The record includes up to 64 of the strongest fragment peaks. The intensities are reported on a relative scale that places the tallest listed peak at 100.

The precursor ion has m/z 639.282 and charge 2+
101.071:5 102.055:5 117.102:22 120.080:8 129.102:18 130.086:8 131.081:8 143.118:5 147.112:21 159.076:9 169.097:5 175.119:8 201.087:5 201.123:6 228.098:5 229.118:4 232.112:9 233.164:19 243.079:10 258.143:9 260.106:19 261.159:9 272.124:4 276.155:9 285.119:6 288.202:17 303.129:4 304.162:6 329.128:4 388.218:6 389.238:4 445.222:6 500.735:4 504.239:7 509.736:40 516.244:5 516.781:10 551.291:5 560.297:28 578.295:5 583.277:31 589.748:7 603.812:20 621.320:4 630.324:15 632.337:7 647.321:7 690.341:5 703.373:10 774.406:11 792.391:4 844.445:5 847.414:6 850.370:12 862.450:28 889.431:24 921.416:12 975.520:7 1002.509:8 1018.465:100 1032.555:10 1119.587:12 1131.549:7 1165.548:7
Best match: VC(+57.02)PAC(+57.02)EGTDLR - high
PTMs: carbamidomethylation on C2 and carbamidomethylation on C5; Elemental formula: C50H84N16O19S2; Calculated mass: 1276.5540 Da; Intensity explained: 32%; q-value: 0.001; Species: Bacteroides intestinalis; Measured neutral mass: 1276.549 Da; Order taken from the database: E6-D9
Peak identities:
  175.119 y(1) +R
  288.202 y(2) +L
  690.341 y(6)
  850.370 y(7) +C(+57.02)
  921.416 y(8) +A
  1018.465 y(9) +P
  509.736 y(9)²⁺
  589.748 y(10)²⁺ +C(+57.02)
  260.106 b(2) +VC(+57.02)
  232.112 a(2)
  329.128 int. C(+57.02)PA
  102.055 E immonium
Probable co-eluting peptide: IFEDAAKAEER (2+), giving b(2) 261.159, y(2) 304.162, y(4) 504.239, y(5) 632.337, y(6) 703.373, y(7) 774.406, y(8) 889.431, y(10) 1165.548

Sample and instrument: Peptides were produced with trypsin as the protease. Spectra were recorded on Orbitrap Exploris 480 using HCD fragmentation.